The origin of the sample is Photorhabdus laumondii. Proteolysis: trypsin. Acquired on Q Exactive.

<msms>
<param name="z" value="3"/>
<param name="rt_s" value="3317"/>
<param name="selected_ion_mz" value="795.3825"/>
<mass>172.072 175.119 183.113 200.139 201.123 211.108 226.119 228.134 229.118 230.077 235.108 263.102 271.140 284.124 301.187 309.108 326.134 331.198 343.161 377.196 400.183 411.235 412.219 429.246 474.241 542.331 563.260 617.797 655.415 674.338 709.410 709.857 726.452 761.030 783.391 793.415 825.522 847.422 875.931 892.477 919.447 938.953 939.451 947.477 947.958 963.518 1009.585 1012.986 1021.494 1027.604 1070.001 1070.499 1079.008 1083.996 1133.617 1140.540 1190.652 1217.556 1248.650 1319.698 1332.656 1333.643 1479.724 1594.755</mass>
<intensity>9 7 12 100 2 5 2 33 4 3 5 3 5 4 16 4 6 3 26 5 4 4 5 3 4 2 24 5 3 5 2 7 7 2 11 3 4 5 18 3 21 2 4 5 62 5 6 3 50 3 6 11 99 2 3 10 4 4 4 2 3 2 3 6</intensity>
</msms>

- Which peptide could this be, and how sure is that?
  1) NIDFGSGQFAITADRLDGEAMR - 99%

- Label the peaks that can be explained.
  175.12 y1 | 200.14 a2 | 201.12 internal-ID-28 | 211.11 b2-17 | 228.13 b2 | 229.12 internal-ID | 235.11 internal-DF-28 | 263.10 internal-DF | 326.13 b3-17 | 343.16 b3 | 377.20 y3 | 474.24 y8(2+) | 563.26 y5 | 617.80 y11(2+) | 674.34 y12(2+) | 709.86 y13(2+) | 783.39 y14(2+) | 847.42 y15(2+) | 875.93 y16(2+) | 919.45 y17(2+) | 938.95 y18-18(2+) | 939.45 y18-17(2+) | 947.48 y8 | 947.96 y18(2+) | 1012.99 y19-17(2+) | 1021.49 y19(2+) | 1070.00 y20-18(2+) | 1070.50 y20-17(2+) | 1079.01 y20(2+) | 1217.56 y11-17
Looks chimeric with: NDLDGLAVVESFPSK, 2+, precursor 795.90. Ions: 230.08 b2 | 331.20 y3 | 793.42 y7 | 892.48 y8 | 963.52 y9 | 1133.62 y11 | 1248.65 y12